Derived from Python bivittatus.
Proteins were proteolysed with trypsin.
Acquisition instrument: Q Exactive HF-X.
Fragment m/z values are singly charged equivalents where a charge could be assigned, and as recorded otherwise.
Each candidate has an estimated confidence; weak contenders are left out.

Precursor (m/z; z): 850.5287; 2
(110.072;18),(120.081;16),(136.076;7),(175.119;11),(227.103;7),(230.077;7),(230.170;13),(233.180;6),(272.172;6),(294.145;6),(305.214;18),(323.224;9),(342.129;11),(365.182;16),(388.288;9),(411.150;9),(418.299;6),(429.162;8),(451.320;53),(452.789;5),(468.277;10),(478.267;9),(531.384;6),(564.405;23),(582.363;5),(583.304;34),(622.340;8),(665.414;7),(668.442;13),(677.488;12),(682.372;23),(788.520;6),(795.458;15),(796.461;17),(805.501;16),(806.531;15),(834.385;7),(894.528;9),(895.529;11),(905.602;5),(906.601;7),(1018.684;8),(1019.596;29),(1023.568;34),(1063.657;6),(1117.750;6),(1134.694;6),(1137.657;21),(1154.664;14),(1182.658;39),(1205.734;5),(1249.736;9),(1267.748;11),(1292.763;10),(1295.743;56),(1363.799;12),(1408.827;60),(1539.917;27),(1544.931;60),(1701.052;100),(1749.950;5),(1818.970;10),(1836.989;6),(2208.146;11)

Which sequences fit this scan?
(+304.21)-YDVLVEILK(+304.21) (confidence 0.99)

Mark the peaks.
451.320 = y1 +K(+304.21), 564.405 = y2 +L, 677.488 = y3 +I, 806.531 = y4 +E, 905.602 = y5 +V, 1018.684 = y6 +L, 1117.750 = y7 +V, 468.277 = b1 +(+304.21)-Y, 583.304 = b2 +D, 682.372 = b3 +V, 795.458 = b4 +L, 894.528 = b5 +V, 1023.568 = b6 +E, 1249.736 = b8 +IL, 788.520 = y4-H2O, 136.076 = Imm-Y, 305.214 = intact tag